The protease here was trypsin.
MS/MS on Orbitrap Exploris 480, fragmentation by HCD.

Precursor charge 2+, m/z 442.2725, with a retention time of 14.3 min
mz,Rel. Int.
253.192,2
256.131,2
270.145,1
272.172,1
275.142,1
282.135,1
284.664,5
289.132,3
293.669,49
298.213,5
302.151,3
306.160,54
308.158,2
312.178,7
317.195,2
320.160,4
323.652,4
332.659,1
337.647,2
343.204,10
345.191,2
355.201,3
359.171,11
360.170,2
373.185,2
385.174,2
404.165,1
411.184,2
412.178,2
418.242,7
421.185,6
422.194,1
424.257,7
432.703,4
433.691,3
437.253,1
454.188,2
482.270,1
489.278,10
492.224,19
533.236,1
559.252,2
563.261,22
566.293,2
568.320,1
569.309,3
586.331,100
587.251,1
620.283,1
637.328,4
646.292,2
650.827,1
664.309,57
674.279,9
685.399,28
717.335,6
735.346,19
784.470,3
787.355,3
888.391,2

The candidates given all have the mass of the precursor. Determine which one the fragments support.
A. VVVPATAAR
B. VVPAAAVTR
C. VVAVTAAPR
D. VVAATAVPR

A, sequence VVVPATAAR. Matched b and y ions by option: 9 for A, 3 for B, 4 for C and 4 for D.

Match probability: 99%
Peak annotations: 586.331 y(6), 293.669 y(6)^2+, 685.399 y(7), 489.278 y(5), 343.204 y(7)^2+, 418.242 y(4), 298.213 b(3), 284.664 y(6)-H2O^2+, 784.470 y(8), 569.309 y(6)-NH3, 317.195 y(3), 568.320 y(6)-H2O, 270.145 int PAT